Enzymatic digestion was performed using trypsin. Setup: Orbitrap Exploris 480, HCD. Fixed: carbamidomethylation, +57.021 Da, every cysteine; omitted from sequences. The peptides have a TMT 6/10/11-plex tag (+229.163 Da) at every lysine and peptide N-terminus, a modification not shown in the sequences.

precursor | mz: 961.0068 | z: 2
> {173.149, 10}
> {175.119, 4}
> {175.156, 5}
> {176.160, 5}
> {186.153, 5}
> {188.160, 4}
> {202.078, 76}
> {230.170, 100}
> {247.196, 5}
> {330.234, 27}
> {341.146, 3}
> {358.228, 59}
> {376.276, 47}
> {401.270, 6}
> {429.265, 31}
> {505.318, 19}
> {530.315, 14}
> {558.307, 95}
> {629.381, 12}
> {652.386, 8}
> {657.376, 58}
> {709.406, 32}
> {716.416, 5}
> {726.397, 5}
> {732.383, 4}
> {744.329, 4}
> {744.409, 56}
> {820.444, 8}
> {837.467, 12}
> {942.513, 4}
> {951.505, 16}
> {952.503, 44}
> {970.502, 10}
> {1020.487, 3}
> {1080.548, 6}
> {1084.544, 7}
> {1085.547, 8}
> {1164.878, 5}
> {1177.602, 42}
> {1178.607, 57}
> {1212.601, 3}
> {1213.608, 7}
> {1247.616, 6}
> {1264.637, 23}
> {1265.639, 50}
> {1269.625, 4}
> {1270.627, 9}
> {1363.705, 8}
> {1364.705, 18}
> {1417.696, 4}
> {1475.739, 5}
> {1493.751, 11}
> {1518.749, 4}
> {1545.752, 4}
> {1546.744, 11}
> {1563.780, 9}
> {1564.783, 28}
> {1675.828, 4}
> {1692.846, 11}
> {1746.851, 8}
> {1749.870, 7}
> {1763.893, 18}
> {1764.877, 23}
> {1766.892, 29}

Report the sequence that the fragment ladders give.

The precursor at m/z 961.0068, charge 2+, has a neutral mass of 1919.999 Da.

Take water plus a proton (19.018) as the start and read the y series from the C-terminus:
y1 376.276: +357.258 = K(+229.16)
y2 505.318: +129.042 = E
y3 652.386: +147.068 = F
y4 709.406: +57.020 = G
y5 837.467: +128.061 = Q
y6 951.505: +114.038 = N
y7 1080.548: +129.043 = E
y8 1177.602: +97.054 = P
y9 1264.637: +87.035 = S
y10 1363.705: +99.068 = V
y12 1563.780: +200.075 = a gap (could be A + E, in either order)
Last y -> MH+ (whole peptide): 357.23 = Q with the terminal +229.16

b series, reading in from the N-terminus, initial value a proton (1.007):
b1 358.228: +357.221 = Q with the terminal +229.16
b2 429.265: +71.037 = A
b3 558.307: +129.042 = E
b4 657.376: +99.069 = V
b5 744.409: +87.033 = S
b7 970.502: +226.093 = a gap (could be E + P, in either order)
b8 1084.544: +114.042 = N
b9 1212.601: +128.057 = Q
b10 1269.625: +57.024 = G
Taking water and the last b ion from MH+ leaves 633.37 = a gap, left open

QAEVSPENQGFEK, calculated mass 1919.999 Da, is the peptide that was matched.

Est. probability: 99%
Annotated peaks:
mz,ion
376.276,y_1
505.318,y_2
652.386,y_3
709.406,y_4
837.467,y_5
951.505,y_6
1080.548,y_7
1177.602,y_8
1264.637,y_9
1363.705,y_10
1563.780,y_12
358.228,b_1
429.265,b_2
558.307,b_3
657.376,b_4
744.409,b_5
970.502,b_7
1084.544,b_8
1212.601,b_9
1269.625,b_10
820.444,y_5-NH3
1247.616,y_9-NH3
1546.744,y_12-NH3
726.397,b_5-H2O
330.234,a_1
401.270,a_2
530.315,a_3
629.381,a_4
716.416,a_5
942.513,a_7
341.146,int PEN
230.170,tag ion
1085.547,b_8 M+1
1178.607,y_8 M+1